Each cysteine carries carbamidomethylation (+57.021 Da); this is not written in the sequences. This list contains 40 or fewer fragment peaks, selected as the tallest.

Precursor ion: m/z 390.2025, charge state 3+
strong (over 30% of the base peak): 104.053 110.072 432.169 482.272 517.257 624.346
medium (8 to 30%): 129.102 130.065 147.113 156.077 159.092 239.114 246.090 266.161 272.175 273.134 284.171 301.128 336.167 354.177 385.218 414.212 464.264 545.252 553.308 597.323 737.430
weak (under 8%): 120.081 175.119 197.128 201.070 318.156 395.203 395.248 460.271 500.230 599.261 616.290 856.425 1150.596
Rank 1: MNWIAAPTHK
Chance of being right: 0.99
Not ruled out: n/a
Monoisotopic mass: 1167.5859 Da; Error: -0.2 ppm; Backbone bonds with an ion: 8 of 9; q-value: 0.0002; Taxon: Acanthamoeba castellanii; Stretches of unproven order: M1-N2
Peak labels: 147.11 y1; 284.17 y2; 385.22 y3; 482.27 y4; 553.31 y5; 624.35 y6; 737.43 y7; 246.09 b2; 432.17 b3; 545.25 b4; 616.29 b5; 129.10 y1-H2O; 266.16 y2-H2O; 464.26 y4-H2O; 599.26 b5-NH3; 517.26 a4; 239.11 int. TH; 273.13 int. NW-CO; 301.13 int. NW; 318.16 int. PTH-H2O; 336.17 int. PTH; 414.21 int. NWI; 104.05 immonium M; 110.07 immonium H; 159.09 immonium W

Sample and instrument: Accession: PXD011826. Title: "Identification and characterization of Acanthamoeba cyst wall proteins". The sample was prepared from Acanthamoeba castellanii str. Neff. Cysts bead-beaten, cyst walls purified on Percoll gradient and membrane filtration, reduced, alkylated, trypsin or chymotrypsin digestion; C18 nanoUPLC, 2-40% ACN gradient 40 or 90 min, Q Exactive or Q Exactive HF, data-dependent. Experimental condition: strain: Neff; material: purified mature cyst walls. Proteins were cut into peptides with trypsin.